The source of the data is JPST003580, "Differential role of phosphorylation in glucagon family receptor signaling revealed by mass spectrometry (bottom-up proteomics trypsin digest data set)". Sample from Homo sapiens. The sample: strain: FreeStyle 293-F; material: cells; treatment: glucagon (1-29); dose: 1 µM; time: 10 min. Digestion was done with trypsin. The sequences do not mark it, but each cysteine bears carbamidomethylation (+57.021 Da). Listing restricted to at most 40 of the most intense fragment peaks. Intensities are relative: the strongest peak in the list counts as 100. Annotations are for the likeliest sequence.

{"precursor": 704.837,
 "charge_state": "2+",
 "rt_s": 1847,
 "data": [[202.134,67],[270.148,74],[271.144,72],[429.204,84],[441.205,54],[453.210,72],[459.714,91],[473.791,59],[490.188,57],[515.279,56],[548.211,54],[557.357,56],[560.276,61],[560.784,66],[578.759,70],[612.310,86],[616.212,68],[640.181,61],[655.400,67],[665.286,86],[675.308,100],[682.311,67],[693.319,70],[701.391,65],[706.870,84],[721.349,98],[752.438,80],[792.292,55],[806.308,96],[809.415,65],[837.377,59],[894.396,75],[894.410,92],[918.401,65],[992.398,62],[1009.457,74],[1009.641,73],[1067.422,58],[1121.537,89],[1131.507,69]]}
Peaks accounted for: 693.319 is y7, 837.377 is y9 +GS, 894.396 is y10 +G, 1121.537 is y12 +LN, 515.279 is b5, 675.308 is y7-H2O, 270.148 is b3-H2O, 612.310 is b7-NH3
Peptide matches:
* SSLLNGGSGPGGDYK (0.80)
Precursor neutral mass: 1407.659 Da